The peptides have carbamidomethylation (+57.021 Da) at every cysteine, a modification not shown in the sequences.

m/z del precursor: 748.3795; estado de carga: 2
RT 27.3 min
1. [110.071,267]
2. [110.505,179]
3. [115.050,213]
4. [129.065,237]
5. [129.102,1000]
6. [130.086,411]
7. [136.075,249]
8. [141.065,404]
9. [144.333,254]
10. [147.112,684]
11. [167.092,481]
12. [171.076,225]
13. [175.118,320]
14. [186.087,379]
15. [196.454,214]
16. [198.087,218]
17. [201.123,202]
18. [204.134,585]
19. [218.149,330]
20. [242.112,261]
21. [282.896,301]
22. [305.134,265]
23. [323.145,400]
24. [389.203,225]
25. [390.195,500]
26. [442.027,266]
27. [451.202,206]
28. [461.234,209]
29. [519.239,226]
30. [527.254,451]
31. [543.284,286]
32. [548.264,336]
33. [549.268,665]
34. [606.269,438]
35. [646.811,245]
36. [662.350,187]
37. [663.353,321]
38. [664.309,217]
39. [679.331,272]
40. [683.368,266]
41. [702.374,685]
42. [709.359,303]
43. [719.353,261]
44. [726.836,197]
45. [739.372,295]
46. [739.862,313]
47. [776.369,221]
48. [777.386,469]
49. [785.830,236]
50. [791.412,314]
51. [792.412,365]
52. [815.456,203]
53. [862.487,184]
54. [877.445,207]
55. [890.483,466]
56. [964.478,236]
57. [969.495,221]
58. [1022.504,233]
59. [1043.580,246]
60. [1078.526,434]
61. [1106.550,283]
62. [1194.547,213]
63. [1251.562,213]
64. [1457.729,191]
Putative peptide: RASPDHIISEGEGK
Assignment confidence: firm
Theoretical neutral mass: 1494.7427 Da | Mass error: +1.2 ppm | Share of listed intensity explained: 36% | Source protein: Sulfurtransferase (TST, A0A671WJ80) | Observed mass: 1494.744 Da | Order not shown by the fragments: R1-D5, G11-E12
Peak labels: 110.071 H immonium, 129.102 y1-H2O+, 130.086 y1-NH3+, 147.112 y1+, 204.134 y2+, 389.203 b7++, 390.195 y4+, 519.239 y5+, 527.254 b5+, 606.269 y6+, 646.811 b12++, 664.309 b6+, 719.353 y7+, 739.372 prec-H2O++, 739.862 prec-NH3++, 862.487 a8+, 890.483 b8+, 969.495 y9+, 1106.550 b10+

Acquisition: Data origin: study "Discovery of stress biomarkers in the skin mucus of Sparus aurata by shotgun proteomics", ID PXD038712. Taxon: Sparus aurata. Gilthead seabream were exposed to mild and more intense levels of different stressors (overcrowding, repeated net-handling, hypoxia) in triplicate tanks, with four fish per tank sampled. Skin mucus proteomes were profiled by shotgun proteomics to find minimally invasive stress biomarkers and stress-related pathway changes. The sample: material: skin mucus; treatment: hypoxia. The protease used was trypsin. Mass spectrometer used: Q Exactive.